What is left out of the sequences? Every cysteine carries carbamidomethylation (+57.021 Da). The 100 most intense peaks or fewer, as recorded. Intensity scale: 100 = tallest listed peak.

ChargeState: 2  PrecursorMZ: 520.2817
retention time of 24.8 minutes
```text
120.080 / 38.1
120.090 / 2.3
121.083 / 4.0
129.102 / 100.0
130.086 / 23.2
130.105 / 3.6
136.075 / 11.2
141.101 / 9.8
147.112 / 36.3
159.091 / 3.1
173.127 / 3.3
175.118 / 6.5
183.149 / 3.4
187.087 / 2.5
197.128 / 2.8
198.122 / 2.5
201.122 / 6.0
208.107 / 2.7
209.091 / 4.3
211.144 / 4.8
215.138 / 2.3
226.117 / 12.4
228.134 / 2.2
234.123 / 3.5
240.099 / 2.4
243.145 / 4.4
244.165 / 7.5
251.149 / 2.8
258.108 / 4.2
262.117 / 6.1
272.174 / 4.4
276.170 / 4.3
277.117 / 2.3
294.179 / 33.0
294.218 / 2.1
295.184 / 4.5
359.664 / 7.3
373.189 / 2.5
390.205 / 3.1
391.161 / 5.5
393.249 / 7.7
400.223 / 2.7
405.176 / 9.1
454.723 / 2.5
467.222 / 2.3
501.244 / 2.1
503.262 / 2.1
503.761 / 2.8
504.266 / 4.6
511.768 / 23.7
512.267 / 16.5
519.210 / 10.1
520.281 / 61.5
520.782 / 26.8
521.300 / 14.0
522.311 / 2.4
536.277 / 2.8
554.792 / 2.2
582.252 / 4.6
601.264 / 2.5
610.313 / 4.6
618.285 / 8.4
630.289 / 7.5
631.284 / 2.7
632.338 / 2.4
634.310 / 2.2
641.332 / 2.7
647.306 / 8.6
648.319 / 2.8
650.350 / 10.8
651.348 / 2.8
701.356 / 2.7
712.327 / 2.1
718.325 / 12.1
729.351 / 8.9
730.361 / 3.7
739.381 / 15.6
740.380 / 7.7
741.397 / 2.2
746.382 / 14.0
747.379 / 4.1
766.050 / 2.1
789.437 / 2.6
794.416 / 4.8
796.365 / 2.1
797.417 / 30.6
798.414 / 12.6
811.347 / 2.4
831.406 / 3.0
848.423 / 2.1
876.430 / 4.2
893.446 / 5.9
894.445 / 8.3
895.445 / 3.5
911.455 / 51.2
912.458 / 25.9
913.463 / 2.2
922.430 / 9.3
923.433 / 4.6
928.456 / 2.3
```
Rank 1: KNFEQVFK
Estimated confidence: high
Next best: n/a
PTMs: none; Formula: C49H74N12O13; Theoretical neutral mass: 1038.5498 Da; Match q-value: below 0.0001; Source protein: Structural maintenance of chromosomes protein 3 (smc-3, B2FDA8); Observed mass: 1038.549 Da
Interpreted peaks: 120.080 = imm F, 121.083 = imm F 13C, 129.102 = y1-H2O, 130.086 = y1-NH3, 130.105 = y1-H2O 13C, 147.112 = y1, 226.117 = b2-NH3, 228.134 = internal QV, 234.123 = internal NF-CO, 240.099 = internal EQ-H2O, 243.145 = b2, 258.108 = internal EQ, 262.117 = internal NF, 276.170 = y2-H2O, 277.117 = internal FE, 294.179 = y2, 295.184 = y2 13C, 373.189 = b3-NH3, 390.205 = y6-H2O^2, 391.161 = internal NFE, 393.249 = y3, 405.176 = internal FEQ, 501.244 = b4-H2O, 511.768 = precursor-NH3^2, 512.267 = precursor-NH3^2 13C, 520.281 = precursor^2, 520.782 = precursor^2 13C, 630.289 = b5-NH3, 632.338 = y5-H2O, 647.306 = b5, 650.350 = y5, 651.348 = y5 13C, 729.351 = b6-NH3, 746.382 = b6, 747.379 = b6 13C, 797.417 = y6, 798.414 = y6 13C, 876.430 = b7-NH3, 893.446 = b7, 911.455 = y7, 912.458 = y7 13C, 913.463 = y7 13C2

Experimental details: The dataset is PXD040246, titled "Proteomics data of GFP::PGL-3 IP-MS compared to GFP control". The sample was sourced from Caenorhabditis elegans. Sample conditions: material: embryos; treatment: heat stress (26 °C); extract: GFP-Trap immunoprecipitation. The enzyme used for digestion was trypsin. The mass spectrometer used was Orbitrap Exploris 480, with HCD as the fragmentation method.